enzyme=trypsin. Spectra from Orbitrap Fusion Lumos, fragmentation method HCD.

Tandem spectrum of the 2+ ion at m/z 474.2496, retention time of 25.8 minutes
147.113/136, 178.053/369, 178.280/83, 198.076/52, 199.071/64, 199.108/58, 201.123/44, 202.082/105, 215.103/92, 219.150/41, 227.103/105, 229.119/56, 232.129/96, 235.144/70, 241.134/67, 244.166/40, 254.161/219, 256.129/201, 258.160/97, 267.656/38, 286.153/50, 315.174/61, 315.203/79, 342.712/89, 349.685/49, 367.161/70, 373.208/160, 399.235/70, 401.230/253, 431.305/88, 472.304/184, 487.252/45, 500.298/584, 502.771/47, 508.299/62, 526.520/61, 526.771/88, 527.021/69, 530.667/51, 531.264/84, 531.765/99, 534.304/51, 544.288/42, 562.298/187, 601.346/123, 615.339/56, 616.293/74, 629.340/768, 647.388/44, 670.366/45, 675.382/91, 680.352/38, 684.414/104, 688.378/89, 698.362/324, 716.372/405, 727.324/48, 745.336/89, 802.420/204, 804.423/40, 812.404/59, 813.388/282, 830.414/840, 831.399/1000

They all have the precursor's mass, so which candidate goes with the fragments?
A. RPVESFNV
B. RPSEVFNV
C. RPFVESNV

C fits best. b and y ions matched: 4 for A, 4 for B and 8 for C.

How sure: 0.99
Fragment assignments: internal-VE-28 201.123, internal-SN 202.082, y2-17 215.103, internal-VE 229.119, y2 232.129, b2 254.161, b5(2+) 315.174, b6-18(2+) 349.685, b3 401.230, a4 472.304, b4 500.298, a5 601.346, b5 629.340, a6 688.378, b6-18 698.362, b6 716.372, a7 802.420, b7-18 812.404, b7-17 813.388, b7 830.414